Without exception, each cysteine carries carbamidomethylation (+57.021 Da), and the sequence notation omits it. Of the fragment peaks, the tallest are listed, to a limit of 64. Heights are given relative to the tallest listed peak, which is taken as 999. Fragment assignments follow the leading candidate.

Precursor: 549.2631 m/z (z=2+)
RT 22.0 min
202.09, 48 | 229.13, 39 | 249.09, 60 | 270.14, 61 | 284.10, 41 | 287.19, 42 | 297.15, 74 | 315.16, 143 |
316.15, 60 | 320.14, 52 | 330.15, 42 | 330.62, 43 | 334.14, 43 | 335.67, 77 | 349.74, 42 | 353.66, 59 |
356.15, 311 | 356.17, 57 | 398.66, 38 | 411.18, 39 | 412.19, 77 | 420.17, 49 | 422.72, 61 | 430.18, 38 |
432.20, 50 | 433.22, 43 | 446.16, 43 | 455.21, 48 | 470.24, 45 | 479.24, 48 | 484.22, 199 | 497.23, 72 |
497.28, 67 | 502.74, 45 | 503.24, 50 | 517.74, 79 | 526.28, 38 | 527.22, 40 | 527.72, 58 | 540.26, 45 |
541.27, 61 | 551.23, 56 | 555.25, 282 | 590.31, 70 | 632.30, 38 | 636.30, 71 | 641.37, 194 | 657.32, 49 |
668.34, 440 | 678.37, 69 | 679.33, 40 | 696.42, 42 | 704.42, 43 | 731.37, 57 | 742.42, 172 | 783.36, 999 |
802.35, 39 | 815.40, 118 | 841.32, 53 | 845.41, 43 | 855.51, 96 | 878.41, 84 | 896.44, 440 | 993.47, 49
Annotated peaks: 202.09 b2; 297.15 b3-H2O; 315.16 b3; 316.15 int SID; 356.15 y3; 430.18 b4; 484.22 y4; 540.26 precursor-H2O++; 555.25 y5; 668.34 y6; 783.36 y7; 896.44 y8
Putative IDs:
1. NSIDLAQHAE (99%)
Calculated monoisotopic mass: 1096.5149 Da
Intensity explained: 50%
Bonds covered: 6 of 9
Protein match: Luciferase-like monooxygenase (CCNA_02034, A0A0H3C8T7)
Protein positions: 35-44
Neutral mass: 1096.512 Da
Residues whose order the peaks leave open: N1-S2, H8-E10

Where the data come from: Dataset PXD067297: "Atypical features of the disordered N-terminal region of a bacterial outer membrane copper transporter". Derived from Caulobacter vibrioides NA1000. The sample: strain: NA1000; medium: PYE. The peptides result from digestion with trypsin. The instrument in this experiment was timsTOF Pro.